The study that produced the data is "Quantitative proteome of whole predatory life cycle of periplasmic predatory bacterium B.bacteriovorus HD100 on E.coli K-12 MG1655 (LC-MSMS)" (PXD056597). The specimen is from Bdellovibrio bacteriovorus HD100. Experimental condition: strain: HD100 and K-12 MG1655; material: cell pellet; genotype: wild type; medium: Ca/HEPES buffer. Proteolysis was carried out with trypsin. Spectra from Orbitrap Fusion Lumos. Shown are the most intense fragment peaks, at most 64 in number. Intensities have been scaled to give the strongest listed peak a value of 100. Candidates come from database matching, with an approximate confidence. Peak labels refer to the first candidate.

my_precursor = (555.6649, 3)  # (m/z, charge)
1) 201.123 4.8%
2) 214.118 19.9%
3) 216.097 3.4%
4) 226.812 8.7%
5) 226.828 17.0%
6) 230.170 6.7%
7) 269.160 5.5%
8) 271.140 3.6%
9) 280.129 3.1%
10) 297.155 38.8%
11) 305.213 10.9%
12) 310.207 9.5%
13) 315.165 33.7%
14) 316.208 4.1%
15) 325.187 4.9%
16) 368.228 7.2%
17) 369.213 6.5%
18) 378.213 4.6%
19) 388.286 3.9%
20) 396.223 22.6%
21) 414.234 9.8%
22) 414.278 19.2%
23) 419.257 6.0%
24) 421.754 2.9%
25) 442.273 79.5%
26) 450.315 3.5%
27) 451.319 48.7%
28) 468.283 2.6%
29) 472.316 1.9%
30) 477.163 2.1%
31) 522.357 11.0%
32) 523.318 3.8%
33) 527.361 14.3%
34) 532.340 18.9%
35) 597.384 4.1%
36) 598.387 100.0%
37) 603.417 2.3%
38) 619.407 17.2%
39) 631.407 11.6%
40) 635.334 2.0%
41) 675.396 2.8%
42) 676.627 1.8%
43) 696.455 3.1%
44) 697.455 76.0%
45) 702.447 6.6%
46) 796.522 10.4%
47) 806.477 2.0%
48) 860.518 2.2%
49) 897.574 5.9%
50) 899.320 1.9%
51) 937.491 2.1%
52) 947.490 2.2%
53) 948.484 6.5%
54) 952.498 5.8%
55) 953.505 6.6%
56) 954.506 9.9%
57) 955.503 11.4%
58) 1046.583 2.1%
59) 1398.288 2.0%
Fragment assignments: 451.319: y(1) +K[+304.2071], 522.357: y(2) +A, 619.407: y(3) +P, 310.207: y(3)(2+), 419.257: b(1) +[+304.2071]-N, 532.340: b(2) +L, 631.407: b(3) +V, 702.447: b(4) +A, 860.518: b(6) +TG, 1046.583: b(8) +AD, 603.417: a(3), 305.213: intact tag
Likeliest peptide: [+304.2071]-NLVATGADPAK[+304.2071] [0.99]
PTMs: a TMTpro tag on the N-terminus and a TMTpro tag on K11
Theoretical neutral mass: 1663.9754 Da
Mass error: -1.5 ppm
Protein: Phosphoribosylformylglycinamidine synthase subunit PurL (purL, Q6MIZ0)
Residues the ladder does not order: T5-G6, A7-D8